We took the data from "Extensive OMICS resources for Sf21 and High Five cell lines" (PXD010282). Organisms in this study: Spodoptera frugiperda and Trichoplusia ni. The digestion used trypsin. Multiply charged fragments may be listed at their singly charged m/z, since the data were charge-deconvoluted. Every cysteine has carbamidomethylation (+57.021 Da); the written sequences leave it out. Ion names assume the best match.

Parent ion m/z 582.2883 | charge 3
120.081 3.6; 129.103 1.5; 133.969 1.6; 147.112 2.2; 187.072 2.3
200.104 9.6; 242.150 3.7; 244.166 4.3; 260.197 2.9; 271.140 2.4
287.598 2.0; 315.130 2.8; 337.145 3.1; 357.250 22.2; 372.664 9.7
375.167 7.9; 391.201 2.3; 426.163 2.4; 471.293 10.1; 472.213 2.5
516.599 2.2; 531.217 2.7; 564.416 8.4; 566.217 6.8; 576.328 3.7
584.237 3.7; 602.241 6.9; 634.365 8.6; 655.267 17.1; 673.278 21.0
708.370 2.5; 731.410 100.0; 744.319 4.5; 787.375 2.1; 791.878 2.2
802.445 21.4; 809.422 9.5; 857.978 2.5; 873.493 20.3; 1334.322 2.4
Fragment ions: y1 (147.112), y2 (260.197), y3 (357.250), y4 (471.293), y5 (634.365), y6 (731.410), y7 (802.445), y8 (873.493), b2 (187.072), b6 (602.241), b7 (673.278), b8 (744.319), y1-H2O (129.103), b4-H2O (426.163), b6-H2O (584.237), b7-H2O (655.267), internal-AQ (200.104), internal-AAQ (271.140), internal-GEQ (315.130), internal-PYN (375.167)
Candidates, best first:
1) EGEQSAAAQAAPYNPLK [99%]
Monoisotopic mass: 1743.8428 Da
Share of listed intensity explained: 78%
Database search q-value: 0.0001
Neutral mass: 1743.843 Da